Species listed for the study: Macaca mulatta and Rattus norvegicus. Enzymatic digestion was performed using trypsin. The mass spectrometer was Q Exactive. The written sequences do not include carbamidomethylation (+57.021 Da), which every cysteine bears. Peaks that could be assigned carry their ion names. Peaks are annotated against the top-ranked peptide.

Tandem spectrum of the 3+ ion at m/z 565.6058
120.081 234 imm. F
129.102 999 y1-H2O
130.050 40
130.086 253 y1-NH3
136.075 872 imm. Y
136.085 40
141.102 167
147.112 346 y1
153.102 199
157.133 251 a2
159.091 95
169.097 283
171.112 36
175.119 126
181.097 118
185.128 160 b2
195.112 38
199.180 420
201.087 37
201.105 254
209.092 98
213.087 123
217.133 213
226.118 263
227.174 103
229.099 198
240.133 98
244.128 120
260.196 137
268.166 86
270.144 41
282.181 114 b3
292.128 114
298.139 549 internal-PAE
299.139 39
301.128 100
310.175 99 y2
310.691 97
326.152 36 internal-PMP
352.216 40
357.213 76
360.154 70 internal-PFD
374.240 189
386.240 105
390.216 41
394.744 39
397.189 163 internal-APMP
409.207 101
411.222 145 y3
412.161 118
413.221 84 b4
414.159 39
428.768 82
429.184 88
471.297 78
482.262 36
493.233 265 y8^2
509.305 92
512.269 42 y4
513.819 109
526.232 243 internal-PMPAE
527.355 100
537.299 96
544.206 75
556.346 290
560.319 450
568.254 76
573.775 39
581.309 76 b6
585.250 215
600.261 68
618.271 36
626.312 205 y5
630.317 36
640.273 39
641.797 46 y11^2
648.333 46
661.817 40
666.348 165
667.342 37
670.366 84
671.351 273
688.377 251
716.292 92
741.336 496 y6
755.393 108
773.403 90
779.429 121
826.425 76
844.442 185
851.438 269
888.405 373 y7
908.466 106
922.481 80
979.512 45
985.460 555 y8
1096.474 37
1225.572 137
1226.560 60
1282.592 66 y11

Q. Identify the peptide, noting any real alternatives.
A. LAPMPAEPFDNTTYK (confidence 0.99)

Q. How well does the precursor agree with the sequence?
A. Theory gives m/z 565.6080; the error is then -3.9 ppm.

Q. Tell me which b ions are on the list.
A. b2, b3, b4 and b6.

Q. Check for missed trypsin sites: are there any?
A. No.